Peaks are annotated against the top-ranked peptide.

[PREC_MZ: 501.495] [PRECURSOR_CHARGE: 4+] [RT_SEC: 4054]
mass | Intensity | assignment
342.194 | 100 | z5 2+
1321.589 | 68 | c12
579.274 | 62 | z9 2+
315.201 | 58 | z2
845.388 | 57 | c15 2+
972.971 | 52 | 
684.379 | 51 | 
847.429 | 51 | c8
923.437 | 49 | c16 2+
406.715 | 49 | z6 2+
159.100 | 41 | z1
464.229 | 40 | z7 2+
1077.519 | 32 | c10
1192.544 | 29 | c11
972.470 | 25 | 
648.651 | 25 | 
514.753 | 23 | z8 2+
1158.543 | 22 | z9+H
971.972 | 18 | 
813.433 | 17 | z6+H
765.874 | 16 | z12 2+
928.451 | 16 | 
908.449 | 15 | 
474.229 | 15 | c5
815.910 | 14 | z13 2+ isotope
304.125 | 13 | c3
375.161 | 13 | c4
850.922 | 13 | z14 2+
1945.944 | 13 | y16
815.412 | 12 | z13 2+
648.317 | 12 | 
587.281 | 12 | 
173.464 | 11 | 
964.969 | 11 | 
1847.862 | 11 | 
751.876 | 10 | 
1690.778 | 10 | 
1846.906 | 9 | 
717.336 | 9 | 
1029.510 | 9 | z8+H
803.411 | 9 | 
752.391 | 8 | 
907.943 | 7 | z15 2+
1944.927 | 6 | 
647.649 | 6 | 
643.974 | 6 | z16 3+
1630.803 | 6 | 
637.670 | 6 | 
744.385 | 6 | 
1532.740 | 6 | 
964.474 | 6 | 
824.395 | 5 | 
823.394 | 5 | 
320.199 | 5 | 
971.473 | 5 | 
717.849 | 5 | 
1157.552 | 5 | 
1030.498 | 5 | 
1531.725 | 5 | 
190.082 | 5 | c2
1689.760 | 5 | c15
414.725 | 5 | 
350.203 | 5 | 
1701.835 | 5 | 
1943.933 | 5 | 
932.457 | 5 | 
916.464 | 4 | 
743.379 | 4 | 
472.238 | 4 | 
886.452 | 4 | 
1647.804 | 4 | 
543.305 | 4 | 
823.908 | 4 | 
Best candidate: GDNAVIPYETDEDPRRR (0.99)
Molecular formula: C83H131N27O31; Calculated mass: 2001.9504 Da; Share of listed intensity explained: 65%; Cleavages seen: 12 of 16; From protein: Rho GTPase-activating protein 35 (Arhgap35, Q91YM2); Taxon: Mus musculus

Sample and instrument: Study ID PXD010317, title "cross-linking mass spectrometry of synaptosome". Sample from Mus musculus. Experimental condition: run type: fraction series; strain: C57BL/6; material: hippocampus; extract: synaptosome fraction; treatment: DSSO cross-linking; fraction: SCX fraction 18. For digestion, trypsin was used. Instrument = LTQ Orbitrap Elite; fragmentation = ETD.